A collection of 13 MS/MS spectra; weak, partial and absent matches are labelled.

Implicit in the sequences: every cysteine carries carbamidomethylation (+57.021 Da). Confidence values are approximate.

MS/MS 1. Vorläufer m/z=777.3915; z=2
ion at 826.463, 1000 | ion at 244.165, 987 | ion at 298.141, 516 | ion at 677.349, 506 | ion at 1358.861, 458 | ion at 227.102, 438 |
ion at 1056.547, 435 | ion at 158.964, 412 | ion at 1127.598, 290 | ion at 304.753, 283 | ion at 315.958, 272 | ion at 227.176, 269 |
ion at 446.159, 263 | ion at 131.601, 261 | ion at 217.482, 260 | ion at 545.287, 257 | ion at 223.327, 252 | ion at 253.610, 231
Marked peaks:
mz,ion
244.165,y2
826.463,y7
1056.547,y9
1127.598,y10
677.349,y12++
298.141,b3
227.102,internal PE
Proposed peptide: [Acetyl]-SAPEATEPKVEEPK
Confidence: very likely
Other possibilities: none

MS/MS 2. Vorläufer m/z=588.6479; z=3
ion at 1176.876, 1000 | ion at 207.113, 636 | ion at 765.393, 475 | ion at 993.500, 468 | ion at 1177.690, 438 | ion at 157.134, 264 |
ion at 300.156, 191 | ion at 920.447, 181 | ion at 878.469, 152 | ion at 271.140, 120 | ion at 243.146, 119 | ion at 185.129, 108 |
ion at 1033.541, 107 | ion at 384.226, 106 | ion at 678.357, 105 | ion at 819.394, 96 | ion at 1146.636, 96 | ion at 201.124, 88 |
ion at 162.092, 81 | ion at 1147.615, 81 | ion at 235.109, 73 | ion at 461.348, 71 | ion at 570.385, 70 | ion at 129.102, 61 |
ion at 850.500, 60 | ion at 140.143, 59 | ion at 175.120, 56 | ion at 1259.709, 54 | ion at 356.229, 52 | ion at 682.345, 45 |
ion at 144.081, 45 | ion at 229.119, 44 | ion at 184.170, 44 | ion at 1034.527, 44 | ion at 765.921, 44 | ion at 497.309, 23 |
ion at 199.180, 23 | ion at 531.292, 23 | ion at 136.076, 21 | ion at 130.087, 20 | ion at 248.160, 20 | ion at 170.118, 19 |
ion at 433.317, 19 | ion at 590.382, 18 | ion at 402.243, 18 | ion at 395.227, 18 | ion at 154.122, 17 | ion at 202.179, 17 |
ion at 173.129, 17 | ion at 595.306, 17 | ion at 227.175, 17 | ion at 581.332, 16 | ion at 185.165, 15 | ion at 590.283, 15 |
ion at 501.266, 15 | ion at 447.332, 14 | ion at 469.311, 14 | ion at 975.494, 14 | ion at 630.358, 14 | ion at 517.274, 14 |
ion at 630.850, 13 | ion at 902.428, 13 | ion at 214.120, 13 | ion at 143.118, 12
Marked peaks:
mz,ion
248.160,y2
395.227,y3
595.306,y5
682.345,y6
819.394,y7
920.447,y8
1033.541,y9
517.274,y9++
1146.636,y10
1259.709,y11
630.358,y11++
235.109,b2
129.102,y1-H2O
130.087,y1-NH3
902.428,y8-H2O
207.113,a2
214.120,internal GGV
271.140,internal GGGV
Proposed peptide: SFGGGVIIITHSAEFTK
Confidence: near certain
Other possibilities: none

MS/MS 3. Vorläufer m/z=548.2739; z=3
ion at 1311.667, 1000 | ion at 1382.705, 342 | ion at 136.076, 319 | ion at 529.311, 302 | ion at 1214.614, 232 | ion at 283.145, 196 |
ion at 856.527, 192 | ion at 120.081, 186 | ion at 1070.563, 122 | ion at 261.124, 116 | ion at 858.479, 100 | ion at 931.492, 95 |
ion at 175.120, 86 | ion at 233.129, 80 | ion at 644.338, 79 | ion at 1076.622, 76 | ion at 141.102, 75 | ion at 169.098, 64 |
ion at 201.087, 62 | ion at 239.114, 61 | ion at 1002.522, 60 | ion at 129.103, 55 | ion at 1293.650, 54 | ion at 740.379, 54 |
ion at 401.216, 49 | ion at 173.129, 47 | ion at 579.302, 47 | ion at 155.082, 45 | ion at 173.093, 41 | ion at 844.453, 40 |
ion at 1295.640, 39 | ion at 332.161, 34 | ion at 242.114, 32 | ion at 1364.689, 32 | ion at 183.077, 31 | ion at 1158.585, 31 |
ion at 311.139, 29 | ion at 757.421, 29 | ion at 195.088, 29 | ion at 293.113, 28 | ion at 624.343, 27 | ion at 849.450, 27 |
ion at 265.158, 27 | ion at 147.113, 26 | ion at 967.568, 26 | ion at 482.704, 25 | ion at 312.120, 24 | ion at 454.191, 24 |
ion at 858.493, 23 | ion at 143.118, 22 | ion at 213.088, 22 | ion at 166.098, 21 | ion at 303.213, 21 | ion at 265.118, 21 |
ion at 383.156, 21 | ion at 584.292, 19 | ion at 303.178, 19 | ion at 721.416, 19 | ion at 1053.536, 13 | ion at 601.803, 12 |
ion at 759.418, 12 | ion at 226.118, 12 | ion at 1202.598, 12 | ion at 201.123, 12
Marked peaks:
mz,ion
175.120,y1
759.418,y6
858.479,y7
1070.563,y9
579.302,y10++
1214.614,y11
1311.667,y12
1382.705,y13
740.379,y14++
261.124,b2
332.161,b3
1053.536,y9-NH3
1293.650,y12-H2O
1364.689,y13-H2O
233.129,a2
141.102,internal PA-CO
155.082,internal PG
169.098,internal PA
173.093,internal AE-CO
183.077,internal AE-H2O
201.087,internal AE
213.088,internal PD
226.118,internal APG
242.114,internal PGS
454.191,internal PGSPD
136.076,imm(Y)
Proposed peptide: YPAPGSPDVAEEVRR
Confidence: very likely
Other possibilities: none

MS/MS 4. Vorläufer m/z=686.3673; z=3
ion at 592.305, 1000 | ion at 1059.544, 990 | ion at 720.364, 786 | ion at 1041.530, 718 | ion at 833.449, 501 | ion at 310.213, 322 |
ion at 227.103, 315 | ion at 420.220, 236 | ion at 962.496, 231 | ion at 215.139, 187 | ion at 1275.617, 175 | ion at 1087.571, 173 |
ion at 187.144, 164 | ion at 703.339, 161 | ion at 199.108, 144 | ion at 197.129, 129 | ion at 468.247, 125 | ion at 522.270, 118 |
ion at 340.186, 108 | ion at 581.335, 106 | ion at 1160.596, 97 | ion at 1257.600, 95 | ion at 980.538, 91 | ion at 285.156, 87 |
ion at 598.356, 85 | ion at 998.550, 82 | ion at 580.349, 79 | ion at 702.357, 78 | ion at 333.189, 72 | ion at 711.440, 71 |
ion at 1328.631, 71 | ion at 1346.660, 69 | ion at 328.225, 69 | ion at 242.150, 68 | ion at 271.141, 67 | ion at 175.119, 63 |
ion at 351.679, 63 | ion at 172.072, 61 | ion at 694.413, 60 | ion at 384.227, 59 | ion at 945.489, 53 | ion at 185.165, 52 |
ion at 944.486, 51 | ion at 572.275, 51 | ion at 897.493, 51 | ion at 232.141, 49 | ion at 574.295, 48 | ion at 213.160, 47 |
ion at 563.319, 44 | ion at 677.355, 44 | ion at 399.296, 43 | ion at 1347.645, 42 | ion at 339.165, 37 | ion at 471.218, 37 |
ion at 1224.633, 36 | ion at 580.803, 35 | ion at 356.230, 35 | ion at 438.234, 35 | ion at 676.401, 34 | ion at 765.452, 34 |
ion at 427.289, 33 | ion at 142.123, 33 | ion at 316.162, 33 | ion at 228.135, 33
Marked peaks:
mz,ion
175.119,y1
232.141,y2
333.189,y3
420.220,y4
592.305,y6
720.364,y7
833.449,y8
962.496,y9
1059.544,y10
1160.596,y11
580.803,y11++
1275.617,y12
1346.660,y13
215.139,b2
328.225,b3
427.289,b4
598.356,b6
711.440,b7
998.550,b10
316.162,y3-NH3
574.295,y6-H2O
702.357,y7-H2O
703.339,y7-NH3
351.679,y7-H2O++
944.486,y9-H2O
1041.530,y10-H2O
1257.600,y12-H2O
197.129,b2-H2O
310.213,b3-H2O
580.349,b6-H2O
581.335,b6-NH3
694.413,b7-NH3
765.452,b8-NH3
980.538,b10-H2O
187.144,a2
399.296,a4
172.072,internal GN
185.165,internal IV-CO
199.108,internal TP
213.160,internal IV
227.103,internal PE
228.135,internal NL
242.150,internal LQ
271.141,internal VGN
285.156,internal GNL
340.186,internal PEL
384.227,internal IVGN
468.247,internal PELQ
945.489,y9-H2O isotope
Proposed peptide: ITIVGNLADTPELQATSTGR
Confidence: near certain
Other possibilities: none

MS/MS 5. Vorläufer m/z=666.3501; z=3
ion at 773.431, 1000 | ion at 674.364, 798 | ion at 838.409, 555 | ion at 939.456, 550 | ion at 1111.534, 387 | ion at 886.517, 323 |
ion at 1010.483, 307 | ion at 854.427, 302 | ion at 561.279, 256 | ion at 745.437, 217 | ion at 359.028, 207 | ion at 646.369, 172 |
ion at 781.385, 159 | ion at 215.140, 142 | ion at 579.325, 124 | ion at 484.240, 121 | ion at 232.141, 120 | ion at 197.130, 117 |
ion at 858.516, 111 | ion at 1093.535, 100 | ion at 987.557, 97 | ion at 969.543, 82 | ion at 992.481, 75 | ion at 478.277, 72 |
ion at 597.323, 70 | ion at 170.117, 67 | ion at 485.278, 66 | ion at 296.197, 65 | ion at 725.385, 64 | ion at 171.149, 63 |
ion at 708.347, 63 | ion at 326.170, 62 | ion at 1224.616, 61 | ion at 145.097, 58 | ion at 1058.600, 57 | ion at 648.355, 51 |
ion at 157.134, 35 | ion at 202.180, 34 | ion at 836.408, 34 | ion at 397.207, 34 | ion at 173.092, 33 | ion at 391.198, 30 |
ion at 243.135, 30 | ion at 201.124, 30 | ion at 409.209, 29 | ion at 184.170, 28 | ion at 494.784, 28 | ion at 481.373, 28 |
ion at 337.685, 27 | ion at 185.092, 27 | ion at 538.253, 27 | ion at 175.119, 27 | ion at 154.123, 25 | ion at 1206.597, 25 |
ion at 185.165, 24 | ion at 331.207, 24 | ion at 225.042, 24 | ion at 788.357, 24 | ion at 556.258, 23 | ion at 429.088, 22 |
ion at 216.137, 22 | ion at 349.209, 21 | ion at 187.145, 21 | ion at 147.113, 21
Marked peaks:
mz,ion
175.119,y1
232.141,y2
331.207,y3
478.277,y4
579.325,y5
781.385,y7
391.198,y7++
838.409,y8
939.456,y9
1010.483,y10
1111.534,y11
1224.616,y12
561.279,b5
674.364,b6
337.685,b6++
773.431,b7
886.517,b8
987.557,b9
1058.600,b10
648.355,y6-H2O
992.481,y10-H2O
1093.535,y11-H2O
1206.597,y12-H2O
969.543,b9-H2O
485.278,b9-H2O++
646.369,a6
745.437,a7
858.516,a8
145.097,internal TA-CO
173.092,internal TA
187.145,internal IT-CO
197.130,internal IT-H2O
215.140,internal IT
Proposed peptide: RGEAFIVITATGDSTFVGR
Confidence: near certain
Other possibilities: none

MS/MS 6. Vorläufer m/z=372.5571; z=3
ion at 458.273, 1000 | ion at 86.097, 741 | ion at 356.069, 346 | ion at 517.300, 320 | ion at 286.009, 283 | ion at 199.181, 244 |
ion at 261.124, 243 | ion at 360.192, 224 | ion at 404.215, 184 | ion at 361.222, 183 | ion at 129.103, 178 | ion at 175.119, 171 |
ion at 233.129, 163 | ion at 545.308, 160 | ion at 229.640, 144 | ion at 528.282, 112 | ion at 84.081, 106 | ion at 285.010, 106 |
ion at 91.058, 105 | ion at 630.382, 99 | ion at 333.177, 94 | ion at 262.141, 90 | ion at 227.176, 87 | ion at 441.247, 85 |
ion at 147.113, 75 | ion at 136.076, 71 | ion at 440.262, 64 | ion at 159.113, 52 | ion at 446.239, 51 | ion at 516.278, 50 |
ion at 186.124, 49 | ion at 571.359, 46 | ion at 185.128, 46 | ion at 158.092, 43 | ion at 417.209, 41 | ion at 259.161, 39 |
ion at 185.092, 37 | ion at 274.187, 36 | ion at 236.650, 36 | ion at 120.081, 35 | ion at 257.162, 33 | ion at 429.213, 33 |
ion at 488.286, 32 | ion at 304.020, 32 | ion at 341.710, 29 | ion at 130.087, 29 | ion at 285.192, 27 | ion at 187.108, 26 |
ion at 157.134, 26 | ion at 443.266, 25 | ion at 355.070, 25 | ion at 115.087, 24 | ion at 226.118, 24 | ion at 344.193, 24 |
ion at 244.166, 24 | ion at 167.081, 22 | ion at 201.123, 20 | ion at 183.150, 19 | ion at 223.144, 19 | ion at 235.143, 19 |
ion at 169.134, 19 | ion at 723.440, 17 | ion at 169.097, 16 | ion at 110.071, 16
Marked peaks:
mz,ion
175.119,y1
274.187,y2
361.222,y3
458.273,y4
229.640,y4++
571.359,y5
186.124,b2
446.239,b4
545.308,b5
158.092,y1-NH3
257.162,y2-NH3
344.193,y3-NH3
440.262,y4-H2O
441.247,y4-NH3
169.097,b2-NH3
429.213,b4-NH3
528.282,b5-NH3
159.113,internal SV-CO
167.081,internal PS-H2O
185.092,internal PS
187.108,internal SV
233.129,internal PY-CO
261.124,internal PY
360.192,internal PYV
488.286,internal KPYV
84.081,imm(K-NH3)
86.097,imm(L/I)
136.076,imm(Y)
Proposed peptide: GKPYVLPSVR
Confidence: near certain
Other possibilities: none

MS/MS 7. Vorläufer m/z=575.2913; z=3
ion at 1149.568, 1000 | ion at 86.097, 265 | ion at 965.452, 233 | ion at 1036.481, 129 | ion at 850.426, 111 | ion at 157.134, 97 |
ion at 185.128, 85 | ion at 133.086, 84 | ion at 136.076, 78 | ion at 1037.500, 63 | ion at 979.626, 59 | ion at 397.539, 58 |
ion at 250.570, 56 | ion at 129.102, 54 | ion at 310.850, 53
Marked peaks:
mz,ion
1036.481,b9
1149.568,b10
86.097,imm(L/I)
Proposed peptide: KGCFLSDLDLEISAR
Confidence: toss-up
Other possibilities: none

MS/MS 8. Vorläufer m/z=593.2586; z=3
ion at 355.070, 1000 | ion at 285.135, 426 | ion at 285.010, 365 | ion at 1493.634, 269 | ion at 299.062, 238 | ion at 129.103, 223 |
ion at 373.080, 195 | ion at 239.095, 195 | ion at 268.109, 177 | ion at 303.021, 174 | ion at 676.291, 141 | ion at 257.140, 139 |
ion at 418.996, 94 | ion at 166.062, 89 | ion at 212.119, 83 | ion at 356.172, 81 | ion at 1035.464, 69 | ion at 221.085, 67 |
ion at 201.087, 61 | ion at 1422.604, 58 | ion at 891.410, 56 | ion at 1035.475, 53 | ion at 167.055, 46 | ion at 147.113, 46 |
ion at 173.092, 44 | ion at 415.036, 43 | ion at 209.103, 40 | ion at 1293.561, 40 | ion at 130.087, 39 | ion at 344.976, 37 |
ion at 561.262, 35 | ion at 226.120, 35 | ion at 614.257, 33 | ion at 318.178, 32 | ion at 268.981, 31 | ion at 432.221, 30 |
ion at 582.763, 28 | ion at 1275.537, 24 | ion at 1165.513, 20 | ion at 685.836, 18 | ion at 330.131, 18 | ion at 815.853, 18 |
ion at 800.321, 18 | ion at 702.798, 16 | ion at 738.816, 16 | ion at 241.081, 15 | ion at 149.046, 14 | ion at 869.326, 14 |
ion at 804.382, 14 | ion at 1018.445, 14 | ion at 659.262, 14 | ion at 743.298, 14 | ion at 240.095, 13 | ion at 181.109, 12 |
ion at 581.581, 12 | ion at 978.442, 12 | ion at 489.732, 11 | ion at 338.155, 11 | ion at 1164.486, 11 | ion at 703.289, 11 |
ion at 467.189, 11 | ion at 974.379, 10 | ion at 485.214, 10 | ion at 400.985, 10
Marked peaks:
mz,ion
147.113,y1
318.178,y3
432.221,y4
561.262,y5
676.291,y6
804.382,y7
891.410,y8
978.442,y9
489.732,y9++
1035.475,y10
582.763,y11++
1293.561,y12
1422.604,y13
1493.634,y14
815.853,y15++
285.135,b2
356.172,b3
485.214,b4
614.257,b5
743.298,b6
800.321,b7
974.379,b9
129.103,y1-H2O
130.087,y1-NH3
659.262,y6-NH3
330.131,y6-NH3++
1018.445,y10-NH3
1275.537,y12-H2O
702.798,y13-H2O++
703.289,y13-NH3++
738.816,y14-NH3++
257.140,a2
467.189,internal HAEE
Proposed peptide: FHAEEEGSSKDENGNK
Confidence: near certain
Other possibilities: none

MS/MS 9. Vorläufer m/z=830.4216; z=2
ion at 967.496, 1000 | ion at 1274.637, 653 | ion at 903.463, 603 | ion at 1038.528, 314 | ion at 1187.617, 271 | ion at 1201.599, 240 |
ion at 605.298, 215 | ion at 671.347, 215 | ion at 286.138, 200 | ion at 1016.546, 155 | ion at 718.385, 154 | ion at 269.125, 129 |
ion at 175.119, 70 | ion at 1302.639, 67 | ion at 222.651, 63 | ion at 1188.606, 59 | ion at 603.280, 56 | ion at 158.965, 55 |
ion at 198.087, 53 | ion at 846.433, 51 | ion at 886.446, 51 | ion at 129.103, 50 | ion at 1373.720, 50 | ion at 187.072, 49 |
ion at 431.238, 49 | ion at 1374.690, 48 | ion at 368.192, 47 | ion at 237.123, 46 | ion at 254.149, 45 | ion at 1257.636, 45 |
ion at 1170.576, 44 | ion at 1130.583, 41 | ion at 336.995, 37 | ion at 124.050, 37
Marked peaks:
mz,ion
175.119,y1
431.238,y4
605.298,y6
718.385,y7
846.433,y8
903.463,y9
1016.546,y10
1130.583,y11
1187.617,y12
1274.637,y13
1373.720,y14
886.446,y9-NH3
1170.576,y12-NH3
1257.636,y13-NH3
269.125,b4-H2O
368.192,b5-H2O
1038.528,b12-NH3
Proposed peptide: AAGSVSGNIGQLSSGQAR
Confidence: near certain
Other possibilities: none

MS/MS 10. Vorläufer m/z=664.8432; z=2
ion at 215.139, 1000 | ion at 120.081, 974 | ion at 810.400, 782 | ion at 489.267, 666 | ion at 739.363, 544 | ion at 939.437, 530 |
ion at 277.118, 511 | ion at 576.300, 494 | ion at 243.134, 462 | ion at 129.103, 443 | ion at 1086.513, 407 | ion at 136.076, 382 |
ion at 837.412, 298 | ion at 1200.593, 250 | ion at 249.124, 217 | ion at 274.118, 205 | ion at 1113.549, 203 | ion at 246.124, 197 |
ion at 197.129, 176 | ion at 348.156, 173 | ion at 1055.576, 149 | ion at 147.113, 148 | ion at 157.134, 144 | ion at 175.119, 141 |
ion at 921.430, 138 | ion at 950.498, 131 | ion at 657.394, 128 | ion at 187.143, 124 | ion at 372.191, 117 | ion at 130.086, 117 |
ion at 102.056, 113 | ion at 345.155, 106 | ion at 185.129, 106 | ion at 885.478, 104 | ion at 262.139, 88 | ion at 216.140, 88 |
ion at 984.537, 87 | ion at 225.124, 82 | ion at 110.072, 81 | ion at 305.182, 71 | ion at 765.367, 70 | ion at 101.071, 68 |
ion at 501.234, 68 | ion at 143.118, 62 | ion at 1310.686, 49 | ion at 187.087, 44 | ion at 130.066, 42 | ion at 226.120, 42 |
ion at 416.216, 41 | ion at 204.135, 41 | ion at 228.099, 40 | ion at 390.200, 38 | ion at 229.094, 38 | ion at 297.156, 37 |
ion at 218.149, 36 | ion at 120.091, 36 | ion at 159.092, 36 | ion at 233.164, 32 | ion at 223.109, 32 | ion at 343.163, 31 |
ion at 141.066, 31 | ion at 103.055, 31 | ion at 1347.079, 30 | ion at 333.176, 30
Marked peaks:
mz,ion
175.119,y1
837.412,y7
950.498,y8
1113.549,y9
1200.593,y10
102.056,imm(E)
120.081,imm(F)
136.076,imm(Y)
Proposed peptide: KSYISDEALFR
Confidence: near certain
Other possibilities: none

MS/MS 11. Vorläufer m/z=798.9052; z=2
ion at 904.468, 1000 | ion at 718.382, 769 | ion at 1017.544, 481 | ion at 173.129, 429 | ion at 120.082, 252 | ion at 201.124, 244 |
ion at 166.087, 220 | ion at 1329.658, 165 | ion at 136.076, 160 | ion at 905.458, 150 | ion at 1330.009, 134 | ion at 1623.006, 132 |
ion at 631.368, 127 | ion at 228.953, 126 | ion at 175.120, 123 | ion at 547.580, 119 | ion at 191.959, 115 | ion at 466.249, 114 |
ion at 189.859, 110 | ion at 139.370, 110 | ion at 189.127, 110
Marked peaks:
mz,ion
175.120,y1
718.382,y7
904.468,y8
1017.544,y9
201.124,b2
173.129,a2
136.076,imm(Y)
Proposed peptide: SITDYLWSTLNAGR
Confidence: very likely
Other possibilities: none

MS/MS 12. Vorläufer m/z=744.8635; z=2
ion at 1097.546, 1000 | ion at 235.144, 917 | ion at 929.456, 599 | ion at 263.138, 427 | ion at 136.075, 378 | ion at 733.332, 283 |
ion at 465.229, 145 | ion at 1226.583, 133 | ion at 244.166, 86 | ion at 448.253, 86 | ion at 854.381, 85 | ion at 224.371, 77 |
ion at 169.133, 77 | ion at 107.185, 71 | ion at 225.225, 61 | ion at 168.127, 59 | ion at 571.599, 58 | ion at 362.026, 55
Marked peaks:
mz,ion
244.166,y2
733.332,y7
929.456,y9
465.229,y9++
1097.546,y11
1226.583,y12
263.138,b2
235.144,a2
136.075,imm(Y)
Proposed peptide: YVEPAPVGSSEEPK
Confidence: very likely
Other possibilities: none

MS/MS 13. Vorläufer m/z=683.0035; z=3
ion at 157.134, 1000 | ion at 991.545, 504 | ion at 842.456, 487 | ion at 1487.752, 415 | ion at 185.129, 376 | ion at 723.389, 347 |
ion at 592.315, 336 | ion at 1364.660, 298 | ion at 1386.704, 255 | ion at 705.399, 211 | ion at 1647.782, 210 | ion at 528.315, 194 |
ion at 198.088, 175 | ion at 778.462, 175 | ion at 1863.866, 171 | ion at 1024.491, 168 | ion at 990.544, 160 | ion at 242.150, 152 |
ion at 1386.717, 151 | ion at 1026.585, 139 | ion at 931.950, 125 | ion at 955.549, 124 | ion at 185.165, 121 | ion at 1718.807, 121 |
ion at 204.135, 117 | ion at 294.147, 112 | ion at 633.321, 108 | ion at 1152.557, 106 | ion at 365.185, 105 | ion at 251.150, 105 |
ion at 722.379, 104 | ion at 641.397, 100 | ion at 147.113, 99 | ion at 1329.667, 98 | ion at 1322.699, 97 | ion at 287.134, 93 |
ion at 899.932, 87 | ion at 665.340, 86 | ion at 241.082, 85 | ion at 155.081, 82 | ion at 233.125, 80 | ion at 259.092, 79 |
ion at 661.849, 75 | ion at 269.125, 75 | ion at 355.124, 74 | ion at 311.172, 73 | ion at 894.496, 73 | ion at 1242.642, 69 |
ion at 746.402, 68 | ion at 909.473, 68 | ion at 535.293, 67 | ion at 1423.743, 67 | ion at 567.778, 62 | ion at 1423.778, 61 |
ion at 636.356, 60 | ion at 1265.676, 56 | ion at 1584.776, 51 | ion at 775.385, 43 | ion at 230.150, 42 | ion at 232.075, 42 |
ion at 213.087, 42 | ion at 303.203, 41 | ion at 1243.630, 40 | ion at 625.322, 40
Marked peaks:
mz,ion
147.113,y1
294.147,y2
365.185,y3
535.293,y5
592.315,y6
705.399,y7
842.456,y8
955.549,y9
1026.585,y10
1242.642,y12
1329.667,y13
665.340,y13++
1386.704,y14
1487.752,y15
1647.782,y16
1718.807,y17
931.950,y19++
185.129,b2
242.150,b3
230.150,y2-CH4SO
528.315,y6-CH4SO
641.397,y7-CH4SO
778.462,y8-CH4SO
1322.699,y14-CH4SO
311.172,b4-H2O
157.134,a2
232.075,internal AC
251.150,internal IH
Proposed peptide: AIGSACTGSSEAIHLGGLAM[Oxidation]K
Confidence: near certain
Other possibilities: none

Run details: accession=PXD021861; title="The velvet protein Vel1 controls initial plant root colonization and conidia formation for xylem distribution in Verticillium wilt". This one is from Verticillium dahliae JR2. Enzymatic digestion was performed using trypsin. The instrument used was Q Exactive HF. Fragments with a clear isotope pattern were recalculated as singly charged ions.